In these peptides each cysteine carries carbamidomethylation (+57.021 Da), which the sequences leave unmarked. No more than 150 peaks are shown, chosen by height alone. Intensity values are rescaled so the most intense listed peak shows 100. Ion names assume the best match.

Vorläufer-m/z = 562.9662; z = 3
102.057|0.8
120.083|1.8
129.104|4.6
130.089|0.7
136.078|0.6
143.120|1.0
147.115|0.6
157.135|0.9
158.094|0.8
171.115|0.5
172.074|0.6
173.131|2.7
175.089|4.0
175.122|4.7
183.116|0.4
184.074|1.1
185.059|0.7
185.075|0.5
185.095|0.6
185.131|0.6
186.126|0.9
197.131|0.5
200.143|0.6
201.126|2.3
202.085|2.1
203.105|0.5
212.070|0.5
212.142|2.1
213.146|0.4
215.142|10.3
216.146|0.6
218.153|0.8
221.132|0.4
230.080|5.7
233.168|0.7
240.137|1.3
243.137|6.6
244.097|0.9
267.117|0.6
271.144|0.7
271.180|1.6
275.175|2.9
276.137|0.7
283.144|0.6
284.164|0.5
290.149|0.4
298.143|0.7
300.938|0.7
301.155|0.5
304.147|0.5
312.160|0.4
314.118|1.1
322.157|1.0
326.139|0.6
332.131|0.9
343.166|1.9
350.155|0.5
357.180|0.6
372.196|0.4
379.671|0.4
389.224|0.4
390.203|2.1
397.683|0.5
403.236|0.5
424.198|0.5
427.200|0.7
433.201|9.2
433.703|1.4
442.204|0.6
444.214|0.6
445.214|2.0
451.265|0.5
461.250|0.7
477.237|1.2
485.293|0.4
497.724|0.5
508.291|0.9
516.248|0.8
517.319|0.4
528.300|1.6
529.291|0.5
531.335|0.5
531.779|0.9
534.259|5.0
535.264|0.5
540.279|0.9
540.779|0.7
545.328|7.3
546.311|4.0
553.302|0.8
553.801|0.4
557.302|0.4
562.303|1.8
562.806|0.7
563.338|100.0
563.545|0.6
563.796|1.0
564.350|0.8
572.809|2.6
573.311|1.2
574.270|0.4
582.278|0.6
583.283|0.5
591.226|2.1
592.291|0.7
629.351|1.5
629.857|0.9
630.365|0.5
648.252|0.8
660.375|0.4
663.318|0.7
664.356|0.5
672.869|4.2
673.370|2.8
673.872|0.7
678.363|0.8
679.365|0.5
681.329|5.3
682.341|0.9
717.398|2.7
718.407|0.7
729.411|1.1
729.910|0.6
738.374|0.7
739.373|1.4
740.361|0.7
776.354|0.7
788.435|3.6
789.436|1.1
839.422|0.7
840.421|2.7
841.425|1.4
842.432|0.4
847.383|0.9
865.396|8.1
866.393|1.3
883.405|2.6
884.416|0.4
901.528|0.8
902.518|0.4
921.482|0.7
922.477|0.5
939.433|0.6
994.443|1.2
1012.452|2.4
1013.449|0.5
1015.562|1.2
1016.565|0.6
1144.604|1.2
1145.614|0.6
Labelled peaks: 175.122 = y1, 290.149 = y2, 403.236 = y3, 531.335 = y4, 660.375 = y5, 717.398 = y6, 788.435 = y7, 901.528 = y8, 451.265 = y8++, 1015.562 = y9, 508.291 = y9++, 1144.604 = y10, 572.809 = y10++, 629.351 = y11++, 672.869 = y12++, 729.411 = y13++, 230.080 = b2, 343.166 = b3, 158.094 = y1-NH3, 664.356 = y12-NH3++, 212.070 = b2-H2O, 326.139 = b3-NH3, 202.085 = a2, 357.180 = internal IEN, 444.214 = internal SIEN, 102.057 = immonium E, 573.311 = y10++ isotope, 629.857 = y11++ isotope, 673.370 = y12++ isotope, 673.872 = y12++ 2nd isotope, 718.407 = y6 isotope, 729.910 = y13++ isotope, 789.436 = y7 isotope, 1016.565 = y9 isotope, 1145.614 = y10 isotope
Peptide call: NDISIENLAGEKIDR
Posterior probability: 99%
Formula: C70H119N21O27 | Calculated mass: 1685.8584 Da | Backbone bonds with an ion: 13 of 14 | Protein match: Glutamine--fructose-6-phosphate aminotransferase [isomerizing] (glmS, A0AAW9JYT9) | Location: 219-233 | Organism: Carnobacterium maltaromaticum | Precursor neutral mass: 1685.877 Da | Order not fixed by the main ion series: N1-D2

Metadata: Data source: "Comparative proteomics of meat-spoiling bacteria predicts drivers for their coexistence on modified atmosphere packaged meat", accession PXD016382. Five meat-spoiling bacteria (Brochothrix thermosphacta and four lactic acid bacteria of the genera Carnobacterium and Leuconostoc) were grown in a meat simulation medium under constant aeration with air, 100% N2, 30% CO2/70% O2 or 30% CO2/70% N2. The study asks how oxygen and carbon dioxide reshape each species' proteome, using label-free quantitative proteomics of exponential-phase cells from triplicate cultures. Conditions of this sample: material: bacterial cells; medium: meat simulation medium; time: exponential growth phase. Cleaved with trypsin. These are HCD spectra acquired on Q Exactive HF-X.